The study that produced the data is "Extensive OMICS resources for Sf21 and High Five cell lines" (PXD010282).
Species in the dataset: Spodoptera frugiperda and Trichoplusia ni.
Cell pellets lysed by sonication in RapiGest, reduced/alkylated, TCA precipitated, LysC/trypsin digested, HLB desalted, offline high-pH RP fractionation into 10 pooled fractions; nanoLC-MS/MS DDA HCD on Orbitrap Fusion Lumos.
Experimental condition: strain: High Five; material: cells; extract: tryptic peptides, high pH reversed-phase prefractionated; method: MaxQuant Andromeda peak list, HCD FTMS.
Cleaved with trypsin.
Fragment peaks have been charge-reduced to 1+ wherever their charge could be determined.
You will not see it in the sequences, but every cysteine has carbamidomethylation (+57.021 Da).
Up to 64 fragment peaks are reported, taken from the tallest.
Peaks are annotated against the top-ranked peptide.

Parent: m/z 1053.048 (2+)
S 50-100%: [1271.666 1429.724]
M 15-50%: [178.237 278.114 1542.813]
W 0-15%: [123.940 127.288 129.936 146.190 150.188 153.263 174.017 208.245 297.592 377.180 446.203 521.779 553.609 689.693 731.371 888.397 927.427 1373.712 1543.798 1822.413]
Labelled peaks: y11 at 1271.67, y13 at 1429.72, y14 at 1542.81, b2 at 278.11, b3 at 377.18, b4-H2O at 446.20
Candidate: YNVSVLGTPIQSIVNTEDR
Assignment confidence: 90%
Lower-ranked matches: none in contention
Calculated mass: 2104.0800 Da | Cleavages seen: 5 of 18